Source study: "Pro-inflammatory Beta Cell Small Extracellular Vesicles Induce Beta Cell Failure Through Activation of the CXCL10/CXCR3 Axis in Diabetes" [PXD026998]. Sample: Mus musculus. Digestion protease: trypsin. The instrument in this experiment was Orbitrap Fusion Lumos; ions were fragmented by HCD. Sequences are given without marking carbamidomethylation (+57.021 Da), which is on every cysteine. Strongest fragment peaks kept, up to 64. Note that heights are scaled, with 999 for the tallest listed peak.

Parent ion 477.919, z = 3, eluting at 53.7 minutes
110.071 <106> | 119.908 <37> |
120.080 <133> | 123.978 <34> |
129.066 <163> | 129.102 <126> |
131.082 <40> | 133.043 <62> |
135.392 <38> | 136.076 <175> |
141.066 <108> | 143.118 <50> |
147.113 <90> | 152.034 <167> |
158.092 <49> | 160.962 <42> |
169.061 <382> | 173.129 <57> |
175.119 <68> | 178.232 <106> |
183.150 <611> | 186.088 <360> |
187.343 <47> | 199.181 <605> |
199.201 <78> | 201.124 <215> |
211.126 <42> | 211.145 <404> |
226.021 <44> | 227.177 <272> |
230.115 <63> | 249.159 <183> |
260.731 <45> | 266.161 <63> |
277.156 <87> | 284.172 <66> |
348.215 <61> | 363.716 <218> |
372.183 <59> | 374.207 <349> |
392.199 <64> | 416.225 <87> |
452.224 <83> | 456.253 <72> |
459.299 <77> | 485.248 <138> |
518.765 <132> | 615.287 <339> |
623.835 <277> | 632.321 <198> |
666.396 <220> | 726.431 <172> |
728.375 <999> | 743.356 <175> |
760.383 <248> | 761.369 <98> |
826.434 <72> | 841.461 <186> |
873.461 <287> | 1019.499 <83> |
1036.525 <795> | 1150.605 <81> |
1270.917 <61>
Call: GQPIYIQFSNHK
Confidence in the match: 99%
Molecular formula: C66H98N18O18
Monoisotopic mass: 1430.7306 Da
Share of listed intensity explained: 43%
Bonds covered: 8 of 11
Taxon: Mus musculus
Labelled peaks:
m/z 110.071: imm H
m/z 120.080: imm F
m/z 129.102: y1-H2O
m/z 136.076: imm Y
m/z 147.113: y1
m/z 158.092: a2
m/z 169.061: b2-NH3
m/z 186.088: b2
m/z 266.161: y2-H2O
m/z 284.172: y2
m/z 372.183: y6-NH3++
m/z 374.207: int(PIY)
m/z 416.225: y10+++
m/z 485.248: y4
m/z 518.765: y8++
m/z 615.287: y5-NH3
m/z 623.835: y10++
m/z 632.321: y5
m/z 743.356: y6-NH3
m/z 760.383: y6
m/z 873.461: y7
m/z 1019.499: y8-NH3
m/z 1036.525: y8